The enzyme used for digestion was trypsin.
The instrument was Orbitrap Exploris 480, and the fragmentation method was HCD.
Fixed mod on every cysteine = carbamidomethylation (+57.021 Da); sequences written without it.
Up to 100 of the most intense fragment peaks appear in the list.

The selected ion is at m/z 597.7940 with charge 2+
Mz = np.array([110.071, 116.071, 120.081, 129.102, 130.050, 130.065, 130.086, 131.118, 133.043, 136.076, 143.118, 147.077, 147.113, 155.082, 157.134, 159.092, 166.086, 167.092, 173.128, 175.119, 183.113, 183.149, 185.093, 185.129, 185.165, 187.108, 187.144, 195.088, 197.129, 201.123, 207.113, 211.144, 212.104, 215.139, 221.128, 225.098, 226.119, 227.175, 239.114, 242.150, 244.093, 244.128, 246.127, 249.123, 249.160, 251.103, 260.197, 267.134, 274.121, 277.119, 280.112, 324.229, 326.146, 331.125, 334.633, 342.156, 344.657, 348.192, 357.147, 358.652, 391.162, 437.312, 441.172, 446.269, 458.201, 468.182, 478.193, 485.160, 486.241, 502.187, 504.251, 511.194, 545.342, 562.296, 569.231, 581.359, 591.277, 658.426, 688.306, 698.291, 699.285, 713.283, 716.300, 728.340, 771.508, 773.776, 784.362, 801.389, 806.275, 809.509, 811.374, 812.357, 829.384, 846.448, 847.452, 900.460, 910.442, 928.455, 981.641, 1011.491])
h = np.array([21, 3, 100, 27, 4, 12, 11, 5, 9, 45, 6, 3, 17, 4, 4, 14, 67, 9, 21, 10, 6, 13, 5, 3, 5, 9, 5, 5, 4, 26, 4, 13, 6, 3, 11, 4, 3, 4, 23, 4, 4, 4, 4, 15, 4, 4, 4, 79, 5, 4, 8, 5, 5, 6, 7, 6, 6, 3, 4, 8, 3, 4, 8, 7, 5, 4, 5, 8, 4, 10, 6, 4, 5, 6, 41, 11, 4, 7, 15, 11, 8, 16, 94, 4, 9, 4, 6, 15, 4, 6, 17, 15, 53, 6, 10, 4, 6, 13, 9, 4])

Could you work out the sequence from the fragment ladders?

The precursor's neutral mass is 1193.573 Da, given m/z 597.7940 and charge 2+.

The b series is read from the N-terminus and starts from a proton (1.007):
b2 239.114: +238.107 = a gap consistent with H + T
b3 326.146: +87.032 = S
b4 441.172: +115.026 = D
b5 569.231: +128.059 = Q
b6 716.300: +147.069 = F
b7 829.384: +113.084 = L/I
b8 928.455: +99.071 = V
From the final b ion to the whole peptide (MH+ minus water): 248.12 = a gap consistent with F + T

The steps fix <gap 238.107>SDQFLV<gap 248.12>, where a mass stands for residues that they leave open. Mass does not tell L from I, so L stands for either.

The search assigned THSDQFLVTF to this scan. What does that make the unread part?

238.107 = TH (calculated 238.107)
248.12 = TF (calculated 248.116)
The whole peptide comes to 1193.572 Da, against 1193.573 measured.

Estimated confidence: confident, 99%
Matched peaks:
* 166.086 = y_1
* 267.134 = y_2
* 239.114 = b_2
* 326.146 = b_3
* 441.172 = b_4
* 569.231 = b_5
* 716.300 = b_6
* 358.652 = b_6^2+
* 829.384 = b_7
* 928.455 = b_8
* 249.123 = y_2-H2O
* 348.192 = y_3-H2O
* 698.291 = b_6-H2O
* 811.374 = b_7-H2O
* 812.357 = b_7-NH3
* 910.442 = b_8-H2O
* 1011.491 = b_9-H2O
* 688.306 = a_6
* 801.389 = a_7
* 900.460 = a_8
* 173.128 = internal VT-CO
* 183.113 = internal VT-H2O
* 201.123 = internal VT
* 225.098 = internal HS
* 244.093 = internal DQ
* 331.125 = internal SDQ
* 391.162 = internal DQF
* 468.182 = internal HSDQ
* 478.193 = internal SDQF
* 110.071 = imm H
* 120.081 = imm F